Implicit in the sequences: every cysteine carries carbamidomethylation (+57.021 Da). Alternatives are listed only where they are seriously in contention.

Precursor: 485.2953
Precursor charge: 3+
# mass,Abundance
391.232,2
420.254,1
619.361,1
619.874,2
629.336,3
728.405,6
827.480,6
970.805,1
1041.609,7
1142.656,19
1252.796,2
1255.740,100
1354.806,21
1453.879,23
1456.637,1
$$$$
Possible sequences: {"VVITK[+86.0368]VVTHPFK": 0.90}
Mods: hydroxyisobutyrylation on K5
Molecular formula: C70H116N16O17
Precursor error: -4.4 ppm
Share of listed intensity explained: 96%
Bonds covered: 8 of 11
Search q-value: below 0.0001
Species: Mus musculus
Neutral mass: 1452.864 Da
Peak identities:
ion	m/z
y3+	391.232
y10-H2O++	619.361
y5+	629.336
y6+	728.405
y7+	827.480
y8+	1041.609
y9+	1142.656
y10+	1255.740
y11+	1354.806
precursor+	1453.879

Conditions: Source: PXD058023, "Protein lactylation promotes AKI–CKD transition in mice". The sample originates from Mus musculus. Sample conditions: material: kidney. Peptides were generated by digestion with trypsin. For these measurements the instrument was timsTOF Pro. Peaks come from MaxQuant's processed lists, in which most multiply charged fragments are given as 1+.